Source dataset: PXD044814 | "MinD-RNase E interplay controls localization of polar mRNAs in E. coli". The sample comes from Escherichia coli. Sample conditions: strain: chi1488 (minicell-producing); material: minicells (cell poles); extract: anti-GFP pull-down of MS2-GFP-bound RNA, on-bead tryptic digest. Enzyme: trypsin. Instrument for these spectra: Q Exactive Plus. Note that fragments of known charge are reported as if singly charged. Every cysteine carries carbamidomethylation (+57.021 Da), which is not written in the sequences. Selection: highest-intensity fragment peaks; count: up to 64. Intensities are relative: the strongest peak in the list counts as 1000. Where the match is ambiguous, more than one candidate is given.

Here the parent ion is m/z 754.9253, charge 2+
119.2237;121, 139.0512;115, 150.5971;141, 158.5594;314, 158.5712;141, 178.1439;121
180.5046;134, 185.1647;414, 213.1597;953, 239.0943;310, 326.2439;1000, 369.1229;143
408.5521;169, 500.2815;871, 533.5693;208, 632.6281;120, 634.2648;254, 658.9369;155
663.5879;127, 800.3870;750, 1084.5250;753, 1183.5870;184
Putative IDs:
#1 VILVGNLGQDPEVR (90%)
Mods: none
Elemental formula: C66H113N19O21
Calculated monoisotopic mass: 1507.8358 Da
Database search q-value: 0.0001
Protein's organism: Escherichia coli
Precursor neutral mass: 1507.836 Da
Residues the ladder does not order: V1-I2, G5-L7, G8-D10, P11-R14
Marked peaks:
500.2815	y(4)
800.3870	y(7)
1084.5250	y(10)
1183.5870	y(11)
213.1597	b(2)
326.2439	b(3)
185.1647	a(2)